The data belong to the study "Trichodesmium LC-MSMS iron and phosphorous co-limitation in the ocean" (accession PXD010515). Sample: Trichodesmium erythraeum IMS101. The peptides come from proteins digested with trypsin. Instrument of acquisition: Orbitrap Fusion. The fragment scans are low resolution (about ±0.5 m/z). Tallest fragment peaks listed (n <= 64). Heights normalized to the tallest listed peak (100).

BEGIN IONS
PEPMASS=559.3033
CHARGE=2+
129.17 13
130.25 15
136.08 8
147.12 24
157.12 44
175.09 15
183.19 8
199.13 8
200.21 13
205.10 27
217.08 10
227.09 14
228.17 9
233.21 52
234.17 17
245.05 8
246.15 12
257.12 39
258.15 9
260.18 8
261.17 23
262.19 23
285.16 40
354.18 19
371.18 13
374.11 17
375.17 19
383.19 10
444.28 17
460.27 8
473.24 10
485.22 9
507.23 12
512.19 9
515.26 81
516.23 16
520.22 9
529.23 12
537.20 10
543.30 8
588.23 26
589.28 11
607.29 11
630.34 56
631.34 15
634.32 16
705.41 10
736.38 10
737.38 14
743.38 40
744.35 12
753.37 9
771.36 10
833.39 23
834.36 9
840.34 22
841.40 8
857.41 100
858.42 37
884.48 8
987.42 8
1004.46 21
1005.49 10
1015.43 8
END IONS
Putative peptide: IFNLDGSPVR
Estimated probability: 99%
Mods: none; Monoisotopic mass: 1116.5928 Da; Mass error: -0.6 ppm; Explained intensity: 54%; Backbone bonds with an ion: 7 of 9; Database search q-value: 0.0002; Protein: prolyl oligopeptidase (Tery_3157, Q10ZN9); Protein positions: 364-373; Stretches of unproven order: G6-S7, P8-V9
Labelled peaks: 157.12: y1-H2O | 175.09: y1 | 233.21: a2 | 257.12: y2-NH3 | 261.17: b2 | 354.18: y3-NH3 | 371.18: y3 | 375.17: b3 | 460.27: a4 | 515.26: y5 | 516.23: y5+i | 630.34: y6 | 631.34: y6+i | 743.38: y7 | 744.35: y7+i | 840.34: y8-NH3 | 841.40: y8-NH3+i | 857.41: y8 | 858.42: y8+i | 987.42: y9-NH3 | 1004.46: y9 | 1005.49: y9+i